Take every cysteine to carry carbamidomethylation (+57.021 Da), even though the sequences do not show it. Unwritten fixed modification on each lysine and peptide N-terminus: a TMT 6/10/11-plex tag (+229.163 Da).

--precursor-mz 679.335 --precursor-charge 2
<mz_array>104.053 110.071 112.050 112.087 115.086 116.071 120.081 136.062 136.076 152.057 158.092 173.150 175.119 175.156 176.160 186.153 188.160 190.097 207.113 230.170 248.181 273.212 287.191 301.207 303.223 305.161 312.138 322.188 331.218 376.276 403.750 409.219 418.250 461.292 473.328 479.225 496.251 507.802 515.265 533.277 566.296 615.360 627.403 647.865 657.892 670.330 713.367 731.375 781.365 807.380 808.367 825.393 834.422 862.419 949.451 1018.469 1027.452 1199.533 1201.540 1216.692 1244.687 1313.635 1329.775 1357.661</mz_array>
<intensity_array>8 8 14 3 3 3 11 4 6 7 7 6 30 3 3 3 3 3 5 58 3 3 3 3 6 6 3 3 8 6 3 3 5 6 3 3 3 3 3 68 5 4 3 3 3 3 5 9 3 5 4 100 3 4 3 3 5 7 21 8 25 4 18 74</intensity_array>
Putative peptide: TSDPTMSSFR
Reliability: secure, 99%
Alternative assignments: none close
Elemental formula: C54[13C]4H93N14[15N]O20S | Bond coverage: 8 of 9 | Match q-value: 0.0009 | Species: Homo sapiens | Measured neutral mass: 1356.655 Da
What each peak is: 104.053 -> imm(M) | 112.087 -> imm(R-NH3) | 120.081 -> imm(F) | 158.092 -> y(1)-NH3 | 175.119 -> y(1) | 230.170 -> whole tag | 303.223 -> a(1) | 305.161 -> y(2)-NH3 | 322.188 -> y(2) | 331.218 -> b(1) | 409.219 -> y(3) | 418.250 -> b(2) | 479.225 -> y(4)-NH3 | 496.251 -> y(4) | 515.265 -> b(3)-H2O | 533.277 -> b(3) | 670.330 -> p-H2O 2+ | 713.367 -> b(5)-H2O | 731.375 -> b(5) | 807.380 -> y(7)-H2O | 808.367 -> y(7)-NH3 | 825.393 -> y(7) | 834.422 -> a(6) | 862.419 -> b(6) | 949.451 -> b(7) | 1018.469 -> b(8)-H2O | 1027.452 -> y(9) | 1357.661 -> p

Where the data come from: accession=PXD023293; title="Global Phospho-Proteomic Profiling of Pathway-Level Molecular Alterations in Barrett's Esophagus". Organism(s): Homo sapiens. Experimental condition: material: esophageal biopsy; multiplexed: Barrett's esophagus, paired adjacent normal and non-Barrett's control biopsies. Protease used: trypsin. Spectra were acquired on Q Exactive HF-X. Where isotope peaks gave a fragment's charge, it was converted to its singly charged m/z.